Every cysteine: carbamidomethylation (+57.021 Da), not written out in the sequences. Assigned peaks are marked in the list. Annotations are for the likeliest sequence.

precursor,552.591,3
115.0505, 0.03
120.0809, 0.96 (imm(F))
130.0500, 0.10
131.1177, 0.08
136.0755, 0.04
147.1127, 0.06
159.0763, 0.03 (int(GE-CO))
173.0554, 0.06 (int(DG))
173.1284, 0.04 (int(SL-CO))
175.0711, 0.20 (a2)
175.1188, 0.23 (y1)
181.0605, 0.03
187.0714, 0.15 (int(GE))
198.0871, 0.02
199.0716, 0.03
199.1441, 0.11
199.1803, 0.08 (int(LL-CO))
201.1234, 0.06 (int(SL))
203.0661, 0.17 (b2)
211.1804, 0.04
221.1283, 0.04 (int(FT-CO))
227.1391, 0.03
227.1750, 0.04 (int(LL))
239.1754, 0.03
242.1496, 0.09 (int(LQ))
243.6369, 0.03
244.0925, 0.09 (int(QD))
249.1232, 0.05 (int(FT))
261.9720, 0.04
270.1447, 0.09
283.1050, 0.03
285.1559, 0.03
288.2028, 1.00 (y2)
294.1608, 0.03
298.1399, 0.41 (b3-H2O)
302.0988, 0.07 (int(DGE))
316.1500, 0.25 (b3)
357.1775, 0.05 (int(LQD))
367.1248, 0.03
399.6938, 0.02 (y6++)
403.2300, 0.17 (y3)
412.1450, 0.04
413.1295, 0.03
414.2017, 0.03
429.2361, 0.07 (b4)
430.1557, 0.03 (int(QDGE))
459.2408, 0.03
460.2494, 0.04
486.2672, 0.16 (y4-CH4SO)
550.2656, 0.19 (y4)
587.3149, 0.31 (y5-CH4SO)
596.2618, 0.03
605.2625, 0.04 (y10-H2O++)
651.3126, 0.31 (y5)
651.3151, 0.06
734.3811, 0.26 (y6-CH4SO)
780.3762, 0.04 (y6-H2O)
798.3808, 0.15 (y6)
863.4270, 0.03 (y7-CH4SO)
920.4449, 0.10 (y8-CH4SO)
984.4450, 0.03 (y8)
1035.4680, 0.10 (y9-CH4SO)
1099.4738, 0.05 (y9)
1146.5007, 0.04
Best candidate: DSLLQDGEFTM[Oxidation]DLR
Confidence: 99%
Modifications: oxidation on M11 | Calculated mass: 1654.7509 Da | Intensity explained: 84% | Bonds covered: 11 of 13 | Taxon: Canis lupus | Observed mass: 1654.751 Da

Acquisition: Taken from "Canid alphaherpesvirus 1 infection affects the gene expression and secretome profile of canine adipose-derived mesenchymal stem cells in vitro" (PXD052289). Material from Canis lupus familiaris was analysed. The study asks how infection with canid alphaherpesvirus 1 changes canine adipose-derived mesenchymal stem cells. Cells from six donor dogs were left uninfected or infected, and the proteins they secreted into serum-free medium over 48 hours were profiled by label-free LC-MS/MS. Sample details: material: secretome (conditioned medium) of adipose-derived mesenchymal stem cells; medium: DMEM low glucose. Digestion enzyme: trypsin. The mass spectrometer was Q Exactive Plus.